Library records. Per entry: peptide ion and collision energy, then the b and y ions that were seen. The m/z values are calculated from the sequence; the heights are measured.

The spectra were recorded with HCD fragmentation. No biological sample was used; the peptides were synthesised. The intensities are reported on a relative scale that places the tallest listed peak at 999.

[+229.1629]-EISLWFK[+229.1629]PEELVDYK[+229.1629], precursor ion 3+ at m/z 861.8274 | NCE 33
359.213 400 b_1
376.276 270 y_1
472.297 200 b_2
539.339 939 y_2
559.329 280 b_3
654.366 320 y_3
672.413 370 b_4
681.913 999 b_7(2+)
753.434 160 y_4
789.961 180 y_9(2+)
794.961 160 b_9(2+)
858.492 230 b_5
859.482 380 b_10(2+)
863.495 170 y_10(2+)
866.518 120 y_5
916.024 210 b_11(2+)
956.535 300 y_11(2+)
965.558 110 b_12(2+)
995.561 110 y_6
1005.561 180 b_6
1023.072 480 b_13(2+)
1056.593 140 y_13(2+)
1113.135 140 y_14(2+)
1124.604 40 y_7
1221.656 719 y_8
1362.819 40 b_7

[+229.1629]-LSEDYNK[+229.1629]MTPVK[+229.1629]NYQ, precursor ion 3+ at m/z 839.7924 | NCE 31
343.254 333 b_1
654.864 333 b_7(2+)
674.356 666 b_4
720.384 666 b_8(2+)
770.908 999 b_9(2+)
922.511 666 y_11(2+)
977.562 666 y_6

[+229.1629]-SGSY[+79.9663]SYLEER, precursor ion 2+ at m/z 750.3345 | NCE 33
175.119 699 y_1
304.162 999 y_2
317.202 250 b_1
374.224 80 b_2
433.204 180 y_3
461.256 50 b_3
546.288 80 y_4
704.285 60 b_4
709.352 90 y_5
791.317 120 b_5
796.384 40 y_6
954.381 200 b_6
1067.465 170 b_7
1126.445 30 y_8
1183.467 120 y_9
1196.507 270 b_8
1325.550 170 b_9

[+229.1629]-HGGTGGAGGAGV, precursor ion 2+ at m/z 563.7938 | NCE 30
118.086 30 y_1
175.108 130 y_2
246.145 30 y_3
303.166 30 y_4
348.685 110 b_6(2+)
360.188 40 y_5
367.229 30 b_1
384.204 130 b_7(2+)
412.714 320 b_8(2+)
441.225 999 b_9(2+)
476.744 310 b_10(2+)
505.254 210 b_11(2+)
639.341 30 b_5
696.363 50 b_6
767.400 120 b_7
824.421 90 b_8
881.443 110 b_9
952.480 100 b_10
1009.501 40 b_11

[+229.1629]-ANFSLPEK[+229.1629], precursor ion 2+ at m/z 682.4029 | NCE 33
301.207 200 b_1
376.276 330 y_1
415.250 160 b_2
505.318 30 y_2
562.319 190 b_3
602.371 999 y_3
649.351 390 b_4
715.455 190 y_4
762.435 539 b_5
802.487 170 y_5
949.556 90 y_6
988.530 110 b_7
1063.599 140 y_7

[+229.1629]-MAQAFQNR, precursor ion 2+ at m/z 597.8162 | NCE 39
175.119 999 y_1
289.162 80 y_2
361.211 470 b_1
417.220 90 y_3
432.248 380 b_2
560.306 699 b_3
564.289 100 y_4
631.344 969 b_4
635.326 180 y_5
763.385 120 y_6
778.412 450 b_5
834.422 490 y_7
906.471 180 b_6
1020.513 210 b_7

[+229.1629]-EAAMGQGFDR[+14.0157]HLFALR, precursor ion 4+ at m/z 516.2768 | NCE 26
175.119 20 y_1
288.203 20 y_2
309.528 50 y_7(3+)
310.200 40 y_5(2+)
359.240 30 y_3
396.893 20 y_9(3+)
415.900 70 y_10(3+)
430.250 140 b_2
458.586 50 y_11(3+)
463.788 60 y_7(2+)
477.593 190 y_12(3+)
481.905 50 b_11(3+)
501.287 999 b_3
506.309 170 y_4
519.600 40 b_12(3+)
521.273 140 y_13(3+)
592.301 20 b_14(3+)
594.835 130 y_9(2+)
619.393 30 y_5
623.346 869 y_10(2+)
632.328 340 b_4
653.824 30 b_10(2+)
687.375 190 y_11(2+)
689.349 170 b_5
715.886 559 y_12(2+)
722.354 130 b_11(2+)
756.452 10 y_6
781.406 50 y_13(2+)
817.408 20 b_6
1136.524 20 b_9

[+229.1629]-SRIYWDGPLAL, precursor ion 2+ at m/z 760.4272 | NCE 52
132.102 452 y_1
203.139 119 y_2
316.223 143 y_3
317.202 428 b_1
413.276 24 y_4
468.269 143 b_5(2+)
473.303 642 b_2
525.782 999 b_6(2+)
554.293 166 b_7(2+)
586.387 119 b_3
602.819 71 b_8(2+)
749.451 190 b_4
935.530 119 b_5
1050.557 476 b_6
1107.578 95 b_7

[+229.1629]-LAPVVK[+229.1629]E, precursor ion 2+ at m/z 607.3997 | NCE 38
343.254 919 b_1
414.291 799 b_2
505.318 340 y_2
533.873 120 b_6(2+)
604.387 200 y_3
610.413 140 b_4
709.481 160 b_5
800.508 999 y_5
871.545 400 y_6

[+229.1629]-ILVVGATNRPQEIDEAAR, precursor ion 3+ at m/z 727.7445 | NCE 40
175.119 879 y_1
246.156 80 y_2
317.193 430 y_3
343.254 789 b_1
446.236 999 y_4
456.338 809 b_2
514.754 40 y_9(2+)
555.407 809 b_3
561.263 140 y_5
577.366 110 b_9(2+)
592.805 30 y_10(2+)
649.826 30 y_11(2+)
654.475 310 b_4
674.347 220 y_6
689.922 30 b_11(2+)
700.350 20 y_12(2+)
711.497 360 b_5
735.868 20 y_13(2+)
754.443 130 b_12(2+)
764.379 100 y_14(2+)
782.534 180 b_6
803.389 140 y_7
810.985 30 b_13(2+)
813.913 130 y_15(2+)
863.448 140 y_16(2+)
868.499 370 b_14(2+)
883.581 60 b_7
919.990 270 y_17(2+)
931.448 80 y_8
933.020 170 b_15(2+)
968.539 70 b_16(2+)
997.624 50 b_8
1004.057 70 b_17(2+)
1028.501 789 y_9
1298.645 10 y_11
1470.729 30 y_13
1507.879 40 b_12

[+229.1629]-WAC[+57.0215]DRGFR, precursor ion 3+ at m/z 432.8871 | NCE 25
175.119 430 y_1
268.159 999 y_4(2+)
322.187 60 y_2
325.672 80 y_5(2+)
379.209 519 y_3
416.250 210 b_1
441.206 140 y_7(2+)
459.726 170 b_5(2+)
487.287 470 b_2
488.237 60 b_6(2+)
535.310 40 y_4
561.771 519 b_7(2+)
647.317 130 b_3
762.344 430 b_4